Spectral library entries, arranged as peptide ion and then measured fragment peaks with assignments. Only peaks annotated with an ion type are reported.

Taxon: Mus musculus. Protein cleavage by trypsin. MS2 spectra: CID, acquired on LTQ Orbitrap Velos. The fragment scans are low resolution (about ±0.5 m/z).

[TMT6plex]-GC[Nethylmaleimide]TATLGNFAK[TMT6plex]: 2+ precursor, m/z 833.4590
376.3	33	y1
447.3	25	y2
515.3	16	b2
594.4	25	y3
616.3	21	b3
659.3	11	a4
687.3	32	b4
708.4	18	y4
765.4	100	y5
766.4	24	y5 13C
770.4	12	b5-H2O
788.4	55	b5
789.4	11	b5 13C
824.6	50	p-H2O++
878.5	41	y6
883.4	17	b6-H2O
901.4	48	b6
958.5	23	b7
979.5	46	y7
1050.6	33	y8
1072.5	34	b8
1151.6	23	y9
1219.5	33	b9
1290.6	41	b10
1291.5	12	b10 13C
Confidence in the match: high, 99%